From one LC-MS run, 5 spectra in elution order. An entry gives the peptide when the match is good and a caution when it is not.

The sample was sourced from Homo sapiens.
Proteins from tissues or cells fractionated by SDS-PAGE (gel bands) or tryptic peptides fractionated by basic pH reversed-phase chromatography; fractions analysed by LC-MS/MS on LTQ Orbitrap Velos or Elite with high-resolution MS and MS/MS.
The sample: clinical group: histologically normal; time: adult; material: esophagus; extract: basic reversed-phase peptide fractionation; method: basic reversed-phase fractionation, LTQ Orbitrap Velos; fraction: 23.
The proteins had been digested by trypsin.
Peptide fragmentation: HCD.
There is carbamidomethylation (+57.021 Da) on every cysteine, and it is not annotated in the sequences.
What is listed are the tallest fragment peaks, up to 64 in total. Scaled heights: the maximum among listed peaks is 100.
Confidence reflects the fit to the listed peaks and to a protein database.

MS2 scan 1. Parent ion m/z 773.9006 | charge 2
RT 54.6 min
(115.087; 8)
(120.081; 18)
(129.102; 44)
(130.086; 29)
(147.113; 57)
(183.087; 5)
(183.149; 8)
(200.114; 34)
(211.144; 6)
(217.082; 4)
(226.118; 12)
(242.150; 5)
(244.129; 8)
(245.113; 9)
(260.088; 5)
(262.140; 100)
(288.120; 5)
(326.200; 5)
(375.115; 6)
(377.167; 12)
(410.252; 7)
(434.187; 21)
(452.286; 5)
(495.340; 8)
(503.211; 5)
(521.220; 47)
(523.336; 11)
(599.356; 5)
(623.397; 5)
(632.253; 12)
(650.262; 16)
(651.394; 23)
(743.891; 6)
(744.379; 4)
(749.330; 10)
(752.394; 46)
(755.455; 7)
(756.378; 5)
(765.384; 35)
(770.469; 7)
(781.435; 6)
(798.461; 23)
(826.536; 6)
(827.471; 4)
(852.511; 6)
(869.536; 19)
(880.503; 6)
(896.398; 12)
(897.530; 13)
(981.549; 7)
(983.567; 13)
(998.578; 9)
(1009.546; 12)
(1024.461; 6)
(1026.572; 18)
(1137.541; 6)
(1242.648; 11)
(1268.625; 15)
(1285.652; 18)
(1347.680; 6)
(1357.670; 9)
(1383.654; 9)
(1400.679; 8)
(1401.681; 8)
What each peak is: 262.140 -> y2+, 147.113 -> y1+, 521.220 -> y5+, 129.102 -> y1-H2O+, 765.384 -> parent-NH3++, 200.114 -> b1+, 130.086 -> y1-NH3+, 798.461 -> b6+, 651.394 -> b5+, 434.187 -> y4+, 869.536 -> a7+, 1026.572 -> b8+, 1285.652 -> b11+, 120.081 -> F immonium, 650.262 -> y6+, 1268.625 -> b11-NH3+, 897.530 -> b7+, 632.253 -> y6-H2O+, 1009.546 -> b8-NH3+, 377.167 -> y3+, 896.398 -> y8+, 523.336 -> b4+, 749.330 -> y7+, 1383.654 -> b12-NH3+, 245.113 -> y2-NH3+, 998.578 -> a8+, 183.149 -> int PI-CO, 1401.681 -> b12+ isotope, 244.129 -> y2-H2O+, 1400.679 -> b12+, 495.340 -> a4+, 770.469 -> a6+, 410.252 -> b3+, 1024.461 -> y9+, 1347.680 -> y12+, 375.115 -> int SGDD, 781.435 -> b6-NH3+, 211.144 -> int PI, 1137.541 -> y10+, 880.503 -> b7-NH3+, 599.356 -> int PIIQF, 260.088 -> int SGD, 452.286 -> int PIIQ, 503.211 -> y5-H2O+, 242.150 -> int IQ, 623.397 -> a5+, 217.082 -> int ES
Candidate peptides:
1. [+43.0058]-RPIIQFVESGDDK - 0.99

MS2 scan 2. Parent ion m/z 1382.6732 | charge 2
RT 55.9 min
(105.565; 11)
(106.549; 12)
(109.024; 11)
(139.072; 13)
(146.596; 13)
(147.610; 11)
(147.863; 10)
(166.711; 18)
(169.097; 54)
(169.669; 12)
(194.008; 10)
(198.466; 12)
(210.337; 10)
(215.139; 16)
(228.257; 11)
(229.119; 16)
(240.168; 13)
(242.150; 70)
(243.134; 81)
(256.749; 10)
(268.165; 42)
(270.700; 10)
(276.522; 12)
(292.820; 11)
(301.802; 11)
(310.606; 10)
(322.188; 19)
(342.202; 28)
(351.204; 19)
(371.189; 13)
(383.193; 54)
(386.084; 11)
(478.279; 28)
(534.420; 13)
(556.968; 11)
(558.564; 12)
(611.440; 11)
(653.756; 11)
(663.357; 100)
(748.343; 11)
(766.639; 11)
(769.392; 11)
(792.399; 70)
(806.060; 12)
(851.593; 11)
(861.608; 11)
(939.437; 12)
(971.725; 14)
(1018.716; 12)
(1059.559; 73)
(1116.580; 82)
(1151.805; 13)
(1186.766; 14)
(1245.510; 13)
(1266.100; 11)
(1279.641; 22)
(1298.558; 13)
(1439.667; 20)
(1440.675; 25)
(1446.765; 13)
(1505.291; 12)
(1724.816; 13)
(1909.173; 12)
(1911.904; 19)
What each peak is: 663.357 -> y6+, 1116.580 -> y11+, 243.134 -> b2+, 1059.559 -> y10+, 792.399 -> y7+, 383.193 -> int PAVD, 169.097 -> int PA, 268.165 -> int PAV, 342.202 -> b3+, 478.279 -> y4+, 1440.675 -> y13+ isotope, 1279.641 -> y12+, 1439.667 -> y13+, 322.188 -> y2+, 1911.904 -> y18+, 215.139 -> a2+, 229.119 -> int Q[+0.9840]V
Candidate peptides:
1. LQ[+0.9840]VEPAVDTSGVQCYGPGIEGQGVFR - 0.90

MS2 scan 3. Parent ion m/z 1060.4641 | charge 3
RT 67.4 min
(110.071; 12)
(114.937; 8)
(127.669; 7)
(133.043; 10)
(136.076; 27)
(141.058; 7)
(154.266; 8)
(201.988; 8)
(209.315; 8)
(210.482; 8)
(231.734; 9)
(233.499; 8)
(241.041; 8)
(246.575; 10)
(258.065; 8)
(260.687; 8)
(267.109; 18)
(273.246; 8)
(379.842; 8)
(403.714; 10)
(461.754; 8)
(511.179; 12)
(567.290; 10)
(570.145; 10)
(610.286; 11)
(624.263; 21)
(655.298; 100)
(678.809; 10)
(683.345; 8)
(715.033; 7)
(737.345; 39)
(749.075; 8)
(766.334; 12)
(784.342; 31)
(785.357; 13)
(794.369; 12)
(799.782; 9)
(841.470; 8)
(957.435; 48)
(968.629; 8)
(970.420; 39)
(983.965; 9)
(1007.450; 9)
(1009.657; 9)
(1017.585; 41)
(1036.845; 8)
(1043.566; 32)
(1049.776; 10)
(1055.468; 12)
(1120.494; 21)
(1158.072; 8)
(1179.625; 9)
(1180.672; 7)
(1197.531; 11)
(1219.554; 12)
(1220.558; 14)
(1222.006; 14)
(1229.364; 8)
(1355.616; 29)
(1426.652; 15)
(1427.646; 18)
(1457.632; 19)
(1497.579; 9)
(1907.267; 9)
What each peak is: 655.298 -> y5+, 957.435 -> b8+, 737.345 -> b6+, 970.420 -> y7+, 784.342 -> y6+, 1355.616 -> y11+, 136.076 -> Y immonium, 1120.494 -> b9+, 624.263 -> b5+, 267.109 -> b2+, 1427.646 -> y12+ isotope, 1426.652 -> y12+, 1222.006 -> y20++, 1220.558 -> b10+ isotope, 511.179 -> b4+, 794.369 -> b7+, 1219.554 -> b10+, 766.334 -> y6-H2O+, 110.071 -> H immonium, 610.286 -> b10++, 133.043 -> C(cam) immonium
Candidate peptides:
1. HEEDLLGYYVDCCVAGTNLWEPCNHK - 0.99

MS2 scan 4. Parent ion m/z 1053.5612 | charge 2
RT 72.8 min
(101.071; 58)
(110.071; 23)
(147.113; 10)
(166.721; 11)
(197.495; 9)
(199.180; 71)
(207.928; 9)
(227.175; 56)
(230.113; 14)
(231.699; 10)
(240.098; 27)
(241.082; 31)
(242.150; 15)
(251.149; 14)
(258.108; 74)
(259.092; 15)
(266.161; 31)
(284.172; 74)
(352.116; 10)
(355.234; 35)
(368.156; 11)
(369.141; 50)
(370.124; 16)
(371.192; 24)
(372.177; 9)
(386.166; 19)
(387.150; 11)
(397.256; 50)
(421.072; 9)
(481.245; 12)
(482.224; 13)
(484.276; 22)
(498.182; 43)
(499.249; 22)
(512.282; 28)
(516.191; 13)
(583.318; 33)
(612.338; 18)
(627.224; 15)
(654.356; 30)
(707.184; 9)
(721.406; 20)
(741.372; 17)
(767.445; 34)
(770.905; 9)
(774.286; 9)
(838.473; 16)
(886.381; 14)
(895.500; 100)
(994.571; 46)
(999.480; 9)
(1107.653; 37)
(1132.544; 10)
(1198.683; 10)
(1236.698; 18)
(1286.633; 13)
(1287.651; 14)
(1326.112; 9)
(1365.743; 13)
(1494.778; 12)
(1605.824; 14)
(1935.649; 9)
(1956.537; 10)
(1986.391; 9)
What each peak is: 895.500 -> y9+, 284.172 -> y2+, 258.108 -> int QE, 199.180 -> a2+, 101.071 -> Q immonium, 227.175 -> b2+, 397.256 -> y3+, 369.141 -> int EQE-H2O, 994.571 -> y10+, 1107.653 -> y11+, 355.234 -> b3+, 767.445 -> y7+, 583.318 -> y5+, 241.082 -> int EQ[+0.9840]-H2O, 266.161 -> y2-H2O+, 654.356 -> y6+, 512.282 -> y4+, 240.098 -> int QE-H2O, 371.192 -> int IQE, 110.071 -> H immonium, 484.276 -> b4+, 499.249 -> int IQEQ, 386.166 -> int QEQ, 1236.698 -> y12+, 612.338 -> b5+, 741.372 -> b6+, 838.473 -> y8+, 242.150 -> int IQ, 259.092 -> int EQ[+0.9840], 1605.824 -> y15-NH3+, 230.113 -> int QE-CO, 251.149 -> int LH, 1365.743 -> y13+, 516.191 -> int EQEQ[+0.9840], 1494.778 -> y14+, 368.156 -> int QEQ-H2O, 387.150 -> int EQE, 147.113 -> y1+, 372.177 -> int Q[+0.9840]EL
Candidate peptides:
1. LIQEQEQ[+0.9840]ELVGALAADLHK - 0.99

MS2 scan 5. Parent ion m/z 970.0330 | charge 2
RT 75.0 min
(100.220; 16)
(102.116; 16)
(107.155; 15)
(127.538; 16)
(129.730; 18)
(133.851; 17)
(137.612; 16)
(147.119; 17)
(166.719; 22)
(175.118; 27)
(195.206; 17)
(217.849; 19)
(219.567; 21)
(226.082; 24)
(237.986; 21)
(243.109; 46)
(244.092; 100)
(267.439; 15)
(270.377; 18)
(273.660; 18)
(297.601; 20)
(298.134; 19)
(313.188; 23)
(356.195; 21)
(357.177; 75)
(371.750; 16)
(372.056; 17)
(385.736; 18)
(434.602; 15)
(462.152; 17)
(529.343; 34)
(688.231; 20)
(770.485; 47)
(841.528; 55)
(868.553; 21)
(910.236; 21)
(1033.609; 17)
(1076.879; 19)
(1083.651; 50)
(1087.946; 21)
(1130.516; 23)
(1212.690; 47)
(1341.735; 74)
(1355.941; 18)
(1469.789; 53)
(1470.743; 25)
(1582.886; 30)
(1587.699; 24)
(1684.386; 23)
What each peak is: 244.092 -> b2+, 357.177 -> b3+, 1341.735 -> y11+, 841.528 -> y7+, 1469.789 -> y12+, 1083.651 -> y9+, 770.485 -> y6+, 1212.690 -> y10+, 529.343 -> y4+, 1582.886 -> y13+, 175.118 -> y1+, 226.082 -> b2-H2O+, 313.188 -> int ALQ
Candidate peptides:
1. NQ[+0.9840]LLQEELEALQLQLR - 0.55
2. N[+0.9840]QLLQEELEALQLQLR - 0.45